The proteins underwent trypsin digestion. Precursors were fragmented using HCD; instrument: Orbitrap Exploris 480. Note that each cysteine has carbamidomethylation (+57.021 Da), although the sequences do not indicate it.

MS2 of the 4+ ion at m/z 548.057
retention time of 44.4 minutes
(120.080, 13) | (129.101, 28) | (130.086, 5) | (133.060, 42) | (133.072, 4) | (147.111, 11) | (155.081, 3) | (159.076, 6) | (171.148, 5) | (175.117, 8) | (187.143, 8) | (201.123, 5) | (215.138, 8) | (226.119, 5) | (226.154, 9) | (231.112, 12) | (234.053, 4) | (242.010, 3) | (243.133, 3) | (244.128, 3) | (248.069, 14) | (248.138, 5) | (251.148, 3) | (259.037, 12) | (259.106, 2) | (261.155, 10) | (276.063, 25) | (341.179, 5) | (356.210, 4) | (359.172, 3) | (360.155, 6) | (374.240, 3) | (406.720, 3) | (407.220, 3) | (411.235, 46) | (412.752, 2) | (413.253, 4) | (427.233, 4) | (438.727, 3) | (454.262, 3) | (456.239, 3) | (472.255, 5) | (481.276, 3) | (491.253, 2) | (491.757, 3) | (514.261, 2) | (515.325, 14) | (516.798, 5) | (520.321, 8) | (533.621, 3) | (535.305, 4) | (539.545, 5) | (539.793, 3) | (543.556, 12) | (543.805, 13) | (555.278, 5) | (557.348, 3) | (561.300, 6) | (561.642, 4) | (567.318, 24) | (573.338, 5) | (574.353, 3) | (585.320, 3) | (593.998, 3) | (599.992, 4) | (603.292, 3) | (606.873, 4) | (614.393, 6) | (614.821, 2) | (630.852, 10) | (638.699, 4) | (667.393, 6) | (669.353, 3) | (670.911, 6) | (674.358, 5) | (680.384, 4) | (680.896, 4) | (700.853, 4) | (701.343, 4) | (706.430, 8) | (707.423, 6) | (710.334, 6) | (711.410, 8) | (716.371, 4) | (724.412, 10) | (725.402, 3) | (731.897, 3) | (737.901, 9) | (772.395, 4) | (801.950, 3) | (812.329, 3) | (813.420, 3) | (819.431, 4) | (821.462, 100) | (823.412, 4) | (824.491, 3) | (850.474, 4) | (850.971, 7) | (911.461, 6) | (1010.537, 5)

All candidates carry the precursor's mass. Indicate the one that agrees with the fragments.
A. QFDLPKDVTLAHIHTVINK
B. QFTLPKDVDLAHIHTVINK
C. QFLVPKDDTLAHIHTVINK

QFTLPKDVDLAHIHTVINK, labeled B. Matches among the b and y ions: 14 for A, 19 for B and 14 for C.

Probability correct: 0.99
Matched peaks: 120.080 = immonium F; 129.101 = y1-H2O; 130.086 = y1-NH3; 147.111 = y1; 244.128 = y2-NH3; 248.138 = a2; 259.106 = b2-NH3; 261.155 = y2; 341.179 = internal-PKD; 356.210 = y6++; 359.172 = b3-H2O; 360.155 = b3-NH3; 374.240 = y3; 406.720 = b7-H2O++; 412.752 = y7++; 454.262 = internal-LPKD; 472.255 = b4-H2O; 481.276 = y8++; 514.261 = b9-NH3++; 516.798 = y9++; 543.556 = p-H2O++++; 543.805 = p-NH3++++; 555.278 = internal-PKDVD; 567.318 = y15+++; 573.338 = y10++; 574.353 = y5; 614.821 = b11++; 630.852 = y11++; 638.699 = y17+++; 674.358 = b12-H2O++; 680.384 = y12++; 711.410 = y6; 737.901 = y13++; 801.950 = y14++; 813.420 = b7-NH3; 824.491 = y7; 850.474 = y15++; 850.971 = y15++ isotope